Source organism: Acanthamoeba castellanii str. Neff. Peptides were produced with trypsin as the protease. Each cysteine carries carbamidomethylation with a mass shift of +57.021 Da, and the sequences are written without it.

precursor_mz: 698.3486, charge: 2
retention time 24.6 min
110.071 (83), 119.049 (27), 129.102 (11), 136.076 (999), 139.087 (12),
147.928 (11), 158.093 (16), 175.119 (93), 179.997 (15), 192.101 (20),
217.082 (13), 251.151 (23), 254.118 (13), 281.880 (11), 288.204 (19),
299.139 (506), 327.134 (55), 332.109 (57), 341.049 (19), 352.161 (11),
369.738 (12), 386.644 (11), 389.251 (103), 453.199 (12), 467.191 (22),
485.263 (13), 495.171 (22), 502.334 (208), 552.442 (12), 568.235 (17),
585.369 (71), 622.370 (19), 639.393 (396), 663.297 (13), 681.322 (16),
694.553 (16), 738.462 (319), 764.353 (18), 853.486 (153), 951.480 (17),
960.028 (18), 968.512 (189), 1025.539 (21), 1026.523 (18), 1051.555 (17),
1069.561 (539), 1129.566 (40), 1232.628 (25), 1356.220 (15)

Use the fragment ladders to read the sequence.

Precursor: m/z 698.3486; charge: 2+; neutral mass: 1394.683 Da.

The y-ion series, read from the C-terminus, with a start of 19.018 (water plus a proton):
y1 175.119: +156.101 = R
y2 288.204: +113.085 = L/I
y3 389.251: +101.047 = T
y4 502.334: +113.083 = L/I
y5 639.393: +137.059 = H
y6 738.462: +99.069 = V
y7 853.486: +115.024 = D
y8 968.512: +115.026 = D
y9 1069.561: +101.049 = T
y10 1232.628: +163.067 = Y
Delta mass, final y ion to intact peptide (MH+): 163.06 = Y

The peptide YYTDDVHLTIR is the match, with a theoretical mass of 1394.683 Da. The masses do not tell L from I, so that choice is not read from the ladders.

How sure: firm, 99%
Identified fragments: 175.119 is y1, 288.204 is y2, 389.251 is y3, 502.334 is y4, 639.393 is y5, 738.462 is y6, 369.738 is y6^2+, 853.486 is y7, 968.512 is y8, 1069.561 is y9, 1232.628 is y10, 327.134 is b2, 158.093 is y1-17, 622.370 is y5-17, 951.480 is y8-17, 1051.555 is y9-18, 299.139 is a2, 217.082 is internal TD, 251.151 is internal HL, 332.109 is internal TDD, 352.161 is internal DVH, 467.191 is internal DDVH, 495.171 is internal YTDD, 110.071 is imm. H, 136.076 is imm. Y